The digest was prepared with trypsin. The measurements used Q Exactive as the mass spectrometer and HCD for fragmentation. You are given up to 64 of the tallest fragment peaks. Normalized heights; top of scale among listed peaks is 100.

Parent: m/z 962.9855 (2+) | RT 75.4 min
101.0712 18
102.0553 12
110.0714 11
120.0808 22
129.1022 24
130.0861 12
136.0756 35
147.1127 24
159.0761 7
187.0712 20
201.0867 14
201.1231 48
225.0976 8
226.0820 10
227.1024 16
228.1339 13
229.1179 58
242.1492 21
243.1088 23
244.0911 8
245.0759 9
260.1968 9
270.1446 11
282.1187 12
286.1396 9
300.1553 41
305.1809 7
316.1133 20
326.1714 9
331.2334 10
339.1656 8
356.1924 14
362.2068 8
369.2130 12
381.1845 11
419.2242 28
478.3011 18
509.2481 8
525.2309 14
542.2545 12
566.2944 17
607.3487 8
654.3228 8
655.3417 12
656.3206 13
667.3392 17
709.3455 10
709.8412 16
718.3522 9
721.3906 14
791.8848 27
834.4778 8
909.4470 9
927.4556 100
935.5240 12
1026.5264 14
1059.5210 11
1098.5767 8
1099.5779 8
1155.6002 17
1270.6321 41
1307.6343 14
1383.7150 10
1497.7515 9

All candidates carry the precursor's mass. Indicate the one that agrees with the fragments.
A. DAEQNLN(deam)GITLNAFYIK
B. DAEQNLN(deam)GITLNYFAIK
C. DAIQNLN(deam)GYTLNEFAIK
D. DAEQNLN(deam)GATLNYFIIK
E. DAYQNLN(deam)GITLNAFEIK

It is C, DAIQNLN(deam)GYTLNEFAIK.

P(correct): 0.99
Matched peaks:
| m/z | ion |
|---|---|
| 300.1553 | b3 |
| 1270.6321 | y11 |
| 136.0756 | Y immonium |
| 129.1022 | y1-H2O |
| 147.1127 | y1 |
| 120.0808 | F immonium |
| 187.0712 | b2 |
| 101.0712 | Q immonium |
| 478.3011 | y4 |
| 1155.6002 | y10 |
| 721.3906 | y6 |
| 356.1924 | internal-IQN |
| 525.2309 | b5-NH3 |
| 102.0553 | E immonium |
| 130.0861 | y1-NH3 |
| 935.5240 | y8 |
| 655.3417 | b6 |
| 542.2545 | b5 |
| 331.2334 | y3 |
| 1383.7150 | y12 |
| 286.1396 | internal-LN(deam)G |
| 260.1968 | y2 |
| 1497.7515 | y13 |
| 1099.5779 | y9 isotope |
| 834.4778 | y7 |
| 607.3487 | y5 |
| 1098.5767 | y9 |
| 159.0761 | a2 |